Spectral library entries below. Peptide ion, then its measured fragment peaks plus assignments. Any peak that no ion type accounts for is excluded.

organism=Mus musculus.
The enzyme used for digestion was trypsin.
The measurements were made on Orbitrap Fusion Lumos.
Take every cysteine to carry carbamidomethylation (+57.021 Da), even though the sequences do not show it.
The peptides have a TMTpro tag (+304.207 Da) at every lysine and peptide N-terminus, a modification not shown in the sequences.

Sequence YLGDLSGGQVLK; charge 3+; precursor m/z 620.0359
	{115.050, 4%} "internal GG"
	{136.075, 15%} "Y immonium"
	{145.060, 4%} "internal SG"
	{186.087, 8%} "internal GQ"
	{202.082, 3%} "internal SGG"
	{243.108, 7%} "internal GGQ"
	{286.141, 3%} "internal LGD"
	{305.214, 12%} "intact tag"
	{330.140, 5%} "internal SGGQ"
	{440.283, 4%} "a1"
	{451.320, 70%} "y1"
	{468.277, 21%} "b1"
	{564.404, 73%} "y2"
	{581.361, 18%} "b2"
	{638.383, 10%} "b3"
	{663.472, 20%} "y3"
	{753.409, 100%} "b4"
	{838.499, 3%} "a5"
	{866.493, 25%} "b5"
	{925.530, 3%} "a6"
	{935.514, 4%} "b6-H2O"
	{953.525, 21%} "b6"
	{992.536, 8%} "b7-H2O"
	{1010.546, 6%} "b7"
	{1067.568, 13%} "b8"
	{1195.625, 8%} "b9"
Probability: 0.99

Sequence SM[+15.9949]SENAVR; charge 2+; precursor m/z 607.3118
	{112.087, 2%} "R-NH3 immonium"
	{158.092, 5%} "y1-NH3"
	{175.119, 31%} "y1"
	{257.160, 4%} "y2-NH3"
	{305.214, 10%} "intact tag"
	{364.251, 10%} "a1"
	{392.246, 5%} "b1"
	{442.241, 6%} "y4-NH3"
	{459.267, 15%} "y4"
	{562.315, 3%} "b3-CH4SO"
	{575.312, 100%} "parent-CH4SO²⁺"
	{588.308, 8%} "y5"
	{675.341, 9%} "y6"
	{691.357, 7%} "b4-CH4SO"
	{755.354, 2%} "b4"
	{758.377, 4%} "y7-CH4SO"
	{805.400, 10%} "b5-CH4SO"
	{869.397, 3%} "b5"
	{876.435, 10%} "b6-CH4SO"
	{940.433, 3%} "b6"
	{1021.488, 19%} "b7-H2O"
Probability: 0.99

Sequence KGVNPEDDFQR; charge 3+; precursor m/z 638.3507
	{120.081, 22%} "F immonium"
	{175.119, 53%} "y1"
	{305.214, 100%} "intact tag"
	{450.245, 94%} "y3"
	{565.272, 86%} "y4"
	{680.299, 21%} "y5"
	{906.393, 47%} "y7"
	{1003.410, 14%} "y8-NH3"
	{1007.648, 28%} "b4"
	{1176.526, 29%} "y10"
Probability: 0.99

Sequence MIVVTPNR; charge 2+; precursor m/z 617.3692
	{158.092, 19%} "y1-NH3"
	{175.119, 100%} "y1"
	{272.135, 20%} "y2-NH3"
	{305.214, 81%} "intact tag"
	{369.188, 59%} "y3-NH3"
	{386.214, 40%} "y3"
	{408.259, 15%} "a1"
	{436.254, 50%} "b1"
	{470.235, 16%} "y4-NH3"
	{487.262, 19%} "y4"
	{549.338, 50%} "b2"
	{586.330, 14%} "y5"
	{648.406, 73%} "b3"
	{685.398, 24%} "y6"
	{747.474, 43%} "b4"
	{798.481, 24%} "y7"
	{848.520, 22%} "b5"
Probability: 0.99

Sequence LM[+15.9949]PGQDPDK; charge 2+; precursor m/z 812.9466
	{155.081, 3%} "internal PG"
	{283.139, 6%} "internal PGQ"
	{305.214, 35%} "intact tag"
	{390.303, 34%} "a1"
	{398.166, 16%} "internal PGQD"
	{418.298, 77%} "b1"
	{451.319, 44%} "y1"
	{501.334, 38%} "b2-CH4SO"
	{565.335, 24%} "b2"
	{610.245, 5%} "internal PGQDPD"
	{645.388, 2%} "y3-H2O"
	{655.409, 4%} "b4-CH4SO"
	{663.398, 100%} "y3"
	{778.425, 9%} "y4"
	{780.946, 13%} "parent-CH4SO²⁺"
	{783.466, 5%} "b5-CH4SO"
	{889.457, 3%} "y5-NH3"
	{898.493, 34%} "b6-CH4SO"
	{906.485, 3%} "y5"
	{962.495, 12%} "b6"
	{1060.556, 26%} "y7"
	{1110.571, 5%} "b8-CH4SO"
	{1143.592, 10%} "y8-CH4SO"
Probability: 0.99

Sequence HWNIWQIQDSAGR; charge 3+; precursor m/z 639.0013
	{110.071, 7%} "H immonium"
	{158.092, 4%} "y1-NH3"
	{159.091, 41%} "W immonium"
	{175.119, 7%} "y1"
	{215.114, 3%} "y2-NH3"
	{216.098, 3%} "internal SAG"
	{221.640, 3%} "b1²⁺"
	{242.150, 2%} "internal QI"
	{301.129, 4%} "internal WN"
	{303.177, 3%} "y3"
	{305.214, 8%} "intact tag"
	{315.145, 4%} "internal WQ"
	{390.209, 31%} "y4"
	{414.278, 13%} "a1"
	{442.273, 53%} "b1"
	{505.236, 10%} "y5"
	{600.357, 6%} "a2"
	{615.283, 3%} "y6-H2O"
	{616.268, 6%} "y6-NH3"
	{628.352, 23%} "b2"
	{633.294, 18%} "y6"
	{697.373, 6%} "b8-NH3²⁺"
	{714.400, 18%} "a3"
	{742.395, 100%} "b3"
	{746.377, 31%} "y7"
	{827.483, 15%} "a4"
	{855.478, 24%} "b4"
	{856.424, 5%} "y8-H2O"
	{857.410, 16%} "y8-NH3"
	{874.435, 25%} "y8"
	{1013.563, 2%} "a5"
	{1041.557, 6%} "b5"
	{1060.513, 26%} "y9"
	{1169.616, 5%} "b6"
	{1173.597, 5%} "y10"
	{1287.640, 3%} "y11"
Probability: 0.99